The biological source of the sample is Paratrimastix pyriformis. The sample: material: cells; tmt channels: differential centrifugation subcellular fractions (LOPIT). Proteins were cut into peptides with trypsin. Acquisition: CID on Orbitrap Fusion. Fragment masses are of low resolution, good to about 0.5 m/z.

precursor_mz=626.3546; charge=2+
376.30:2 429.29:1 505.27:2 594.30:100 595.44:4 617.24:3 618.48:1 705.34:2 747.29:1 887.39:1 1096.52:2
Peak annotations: 376.30 = y1 +K(tmt); 505.27 = y2 +E; 747.29 = b5
Call: (tmt)-AM(ox)VAEEK(tmt), 90%
Mods: a TMT 6/10/11-plex tag on the N-terminus, oxidation on M2 and a TMT 6/10/11-plex tag on K7
Calculated monoisotopic mass: 1250.6946 Da
Error: +0.0 ppm
Explained intensity: 4%
Bond coverage: 2 of 6
Protein: Long-chain primary alcohol dehydrogenase AdhA (PAPYR_3614, A0ABQ8UM26)
Protein's organism: Paratrimastix pyriformis
Neutral mass: 1250.695 Da